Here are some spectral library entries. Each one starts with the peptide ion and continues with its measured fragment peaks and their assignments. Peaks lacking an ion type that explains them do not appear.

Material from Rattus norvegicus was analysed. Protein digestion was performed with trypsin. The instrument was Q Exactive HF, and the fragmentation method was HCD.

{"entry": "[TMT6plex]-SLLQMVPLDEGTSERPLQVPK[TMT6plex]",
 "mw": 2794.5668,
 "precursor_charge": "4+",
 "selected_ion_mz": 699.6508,
 "peak_list": {"101.071": [11, "imm Q"], "102.056": [3, "imm E"], "104.053": [37, "imm M"], "183.150": [25, "internal PL-28"], "211.144": [11, "internal PL"], "217.083": [4, "internal SE"], "230.170": [16, "cleaved tag"], "237.169": [6, "y2^2+"], "326.172": [12, "internal PLD"], "376.276": [76, "y1"], "430.288": [12, "b2"], "455.215": [6, "internal PLDE"], "473.329": [41, "y2"], "533.852": [6, "y7^2+"], "543.372": [23, "b3"], "572.399": [4, "y3"], "598.375": [4, "y8^2+"], "632.354": [14, "y15^3+"], "641.892": [7, "y9^2+"], "642.389": [7, "y9^2+ iso1"], "671.431": [96, "b4"], "692.414": [9, "y10^2+"], "720.925": [29, "y11^2+"], "774.477": [7, "a5"], "785.443": [34, "y12^2+"], "802.472": [73, "b5"], "833.951": [3, "y13-18^2+"], "842.960": [41, "y13^2+"], "873.547": [3, "a6"], "899.504": [18, "y14^2+"], "901.541": [40, "b6"], "910.591": [6, "y6"], "939.031": [7, "y15-18^2+"], "939.519": [11, "y15-17^2+"], "948.029": [100, "y15^2+"]}}
Confidence: firm